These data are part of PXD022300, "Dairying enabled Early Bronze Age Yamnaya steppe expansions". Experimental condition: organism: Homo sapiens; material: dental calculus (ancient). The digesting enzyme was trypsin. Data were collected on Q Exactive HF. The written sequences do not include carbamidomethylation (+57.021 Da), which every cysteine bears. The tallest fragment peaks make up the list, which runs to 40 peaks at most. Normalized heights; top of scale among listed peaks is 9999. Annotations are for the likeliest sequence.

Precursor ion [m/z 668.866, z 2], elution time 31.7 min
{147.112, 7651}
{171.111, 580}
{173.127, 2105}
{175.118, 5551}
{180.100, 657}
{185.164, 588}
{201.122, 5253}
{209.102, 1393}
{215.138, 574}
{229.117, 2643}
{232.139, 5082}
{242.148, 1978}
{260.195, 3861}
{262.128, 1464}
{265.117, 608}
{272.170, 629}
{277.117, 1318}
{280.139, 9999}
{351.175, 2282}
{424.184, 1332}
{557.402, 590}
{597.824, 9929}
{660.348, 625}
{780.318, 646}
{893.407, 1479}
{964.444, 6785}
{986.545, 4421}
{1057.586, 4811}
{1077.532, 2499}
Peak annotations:
147.112	y1
260.195	y2
557.402	y5
986.545	y9
1057.586	y10
597.824	y11^2
280.139	b3
351.175	b4
780.318	b8
893.407	b9
964.444	b10
1077.532	b11
262.128	b3-H2O
660.348	precursor-NH3^2
201.122	internal-DL-CO
209.102	internal-AH
229.117	internal-DL
Plausible peptides:
  AAHANAEDLALIK (near certain, 99%)
Modified residues: none; Formula: C58H97N17O19; Intensity explained: 76%; Bond coverage: 8 of 12; Precursor neutral mass: 1335.717 Da